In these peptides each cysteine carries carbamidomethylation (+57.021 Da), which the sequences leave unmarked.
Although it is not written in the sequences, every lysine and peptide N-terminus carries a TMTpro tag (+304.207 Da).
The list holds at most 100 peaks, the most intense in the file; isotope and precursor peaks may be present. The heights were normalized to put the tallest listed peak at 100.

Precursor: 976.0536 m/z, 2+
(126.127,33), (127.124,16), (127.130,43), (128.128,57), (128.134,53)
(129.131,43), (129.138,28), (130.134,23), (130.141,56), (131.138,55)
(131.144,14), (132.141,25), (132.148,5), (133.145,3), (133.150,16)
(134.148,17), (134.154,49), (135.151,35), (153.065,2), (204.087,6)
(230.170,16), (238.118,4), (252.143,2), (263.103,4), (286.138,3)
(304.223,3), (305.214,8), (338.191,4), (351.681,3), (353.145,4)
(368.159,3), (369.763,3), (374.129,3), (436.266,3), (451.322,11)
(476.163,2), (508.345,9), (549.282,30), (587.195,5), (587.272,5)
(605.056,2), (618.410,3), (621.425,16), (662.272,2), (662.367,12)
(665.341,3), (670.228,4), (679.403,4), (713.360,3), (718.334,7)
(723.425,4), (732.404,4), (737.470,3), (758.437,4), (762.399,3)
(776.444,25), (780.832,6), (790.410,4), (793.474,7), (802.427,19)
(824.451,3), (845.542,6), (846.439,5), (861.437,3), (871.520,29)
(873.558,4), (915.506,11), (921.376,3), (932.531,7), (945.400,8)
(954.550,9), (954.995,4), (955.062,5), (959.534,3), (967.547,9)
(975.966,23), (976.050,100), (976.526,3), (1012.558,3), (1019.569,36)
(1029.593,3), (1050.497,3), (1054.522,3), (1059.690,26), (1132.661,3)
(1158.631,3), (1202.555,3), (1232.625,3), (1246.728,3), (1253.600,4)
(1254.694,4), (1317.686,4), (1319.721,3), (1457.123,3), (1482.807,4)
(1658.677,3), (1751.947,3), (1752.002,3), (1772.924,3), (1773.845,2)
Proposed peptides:
1. EDLR[+0.9840]LPEGDLGK: good, 90%
PTMs: citrullination on R4; Theoretical neutral mass: 1950.0919 Da; Share of listed intensity explained: 74%; Residues whose order the peaks leave open: E1-D2, G8-D9
Ions assigned: reporter at 126.127, reporter at 127.124, reporter at 127.130, reporter at 128.128, reporter at 128.134, reporter at 129.131, reporter at 129.138, reporter at 130.134, reporter at 130.141, reporter at 131.138, reporter at 131.144, reporter at 132.141, reporter at 132.148, reporter at 133.145, reporter at 133.150, reporter at 134.148, reporter at 134.154, reporter at 135.151, int. GDL at 286.138, intact tag at 305.214, y1 at 451.322, y2 at 508.345, b2 at 549.282, y3 at 621.425, b3 at 662.367, y5-NH3 at 776.444, y5 at 793.474, b4-NH3 at 802.427, b5-NH3 at 915.506, b5 at 932.531, p-NH3(2+) at 967.547, p(2+) at 976.050, b6-NH3 at 1012.558, y7 at 1019.569, b6 at 1029.593, y8 at 1132.661, b7 at 1158.631

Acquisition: Sample organism: Homo sapiens. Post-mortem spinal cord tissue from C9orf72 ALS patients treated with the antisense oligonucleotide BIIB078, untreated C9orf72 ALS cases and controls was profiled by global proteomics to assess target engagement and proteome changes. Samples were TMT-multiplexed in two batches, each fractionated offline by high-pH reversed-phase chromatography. Sample details: run type: fraction series; material: spinal cord tissue; extract: high-pH reversed-phase peptide fraction; fraction: 58. The sample was digested using trypsin. Precursors were fragmented using HCD; instrument: Orbitrap Astral.